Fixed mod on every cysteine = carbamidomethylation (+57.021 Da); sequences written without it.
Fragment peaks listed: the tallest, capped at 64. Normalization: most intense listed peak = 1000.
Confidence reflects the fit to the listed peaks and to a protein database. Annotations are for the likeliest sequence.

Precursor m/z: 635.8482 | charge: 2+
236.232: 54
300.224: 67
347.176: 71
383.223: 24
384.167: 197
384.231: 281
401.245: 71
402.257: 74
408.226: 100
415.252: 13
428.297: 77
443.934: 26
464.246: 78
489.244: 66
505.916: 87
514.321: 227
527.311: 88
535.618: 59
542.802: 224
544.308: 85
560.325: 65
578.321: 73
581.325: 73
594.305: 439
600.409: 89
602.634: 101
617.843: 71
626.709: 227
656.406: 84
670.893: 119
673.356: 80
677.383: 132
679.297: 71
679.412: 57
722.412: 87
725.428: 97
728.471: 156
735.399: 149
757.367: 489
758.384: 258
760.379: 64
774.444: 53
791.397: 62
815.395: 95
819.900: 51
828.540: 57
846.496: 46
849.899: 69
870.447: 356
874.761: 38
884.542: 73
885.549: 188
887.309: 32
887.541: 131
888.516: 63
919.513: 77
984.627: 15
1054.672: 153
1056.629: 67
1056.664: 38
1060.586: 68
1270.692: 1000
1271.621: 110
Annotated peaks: {"384.167": "y3", "594.305": "y5", "757.367": "y6", "870.447": "y7", "542.802": "y8^2", "401.245": "b3", "514.321": "b4", "677.383": "b5", "774.444": "b6", "887.541": "b7", "383.223": "b3-H2O", "415.252": "internal SK(+86.04)I"}
Sequence: VSK(+86.04)IYPLPHM (high)
Modifications: hydroxyisobutyrylation on K3
Elemental formula: C60H95N13O15S
Matched intensity: 30%
Bonds covered: 6 of 9
Source protein: Succinate dehydrogenase [ubiquinone] iron-sulfur subunit, mitochondrial (Sdhb, Q9CQA3)
Residues: 126-135
Species: Mus musculus
Peptide ends: one end was not made by the enzyme

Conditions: The specimen is from Mus musculus. Recorded for this sample: material: kidney. The digesting enzyme was trypsin. Acquisition was done on timsTOF Pro. Fragment peaks have been charge-reduced to 1+ wherever their charge could be determined.